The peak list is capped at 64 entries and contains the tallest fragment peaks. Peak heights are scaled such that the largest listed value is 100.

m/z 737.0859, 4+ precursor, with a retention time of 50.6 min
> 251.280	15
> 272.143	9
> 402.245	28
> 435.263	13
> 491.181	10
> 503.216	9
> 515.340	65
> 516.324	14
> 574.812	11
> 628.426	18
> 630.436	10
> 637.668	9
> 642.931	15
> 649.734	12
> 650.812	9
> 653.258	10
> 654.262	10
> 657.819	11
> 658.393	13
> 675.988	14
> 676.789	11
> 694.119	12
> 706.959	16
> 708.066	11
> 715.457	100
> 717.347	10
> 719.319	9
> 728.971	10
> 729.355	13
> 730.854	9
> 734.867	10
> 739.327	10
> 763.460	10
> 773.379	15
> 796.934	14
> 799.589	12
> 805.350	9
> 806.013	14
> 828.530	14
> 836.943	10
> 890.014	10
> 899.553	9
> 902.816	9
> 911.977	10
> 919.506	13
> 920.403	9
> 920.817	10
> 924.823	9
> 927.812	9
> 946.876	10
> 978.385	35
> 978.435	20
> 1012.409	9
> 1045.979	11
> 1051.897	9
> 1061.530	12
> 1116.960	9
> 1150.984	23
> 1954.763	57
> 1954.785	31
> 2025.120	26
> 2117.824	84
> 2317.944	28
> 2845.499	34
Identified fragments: y(6) 715.457, b(16) 2117.824, y(4) 515.340, b(15) 1954.763, y(3) 402.245, b(18) 2317.944, b(18)-NH3++ 1150.984, y(5) 628.426, y(16)+++ 675.988, y(7) 828.530, b(10)++ 676.789, y(2)-NH3 272.143
Top hit: (cam)-C(cam)C(cam)TKPESERM(ox)PC(cam)TEDYLSLILNR
Probability correct: 15%
Other candidates: C(cam)C(cam)TK(cam)PESERM(ox)PC(cam)TEDYLSLILNR 10%; anything else 75%
The site of the modification is ambiguous.

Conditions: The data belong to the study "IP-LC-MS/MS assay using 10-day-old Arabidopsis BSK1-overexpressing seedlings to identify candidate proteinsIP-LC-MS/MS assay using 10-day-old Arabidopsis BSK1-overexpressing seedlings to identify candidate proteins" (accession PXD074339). Origin (species): Arabidopsis thaliana. Experimental condition: material: seedlings; time: 10 days; extract: anti-GFP immunoprecipitation. Digestion: trypsin. Run on timsTOF Pro, fragmented with CID.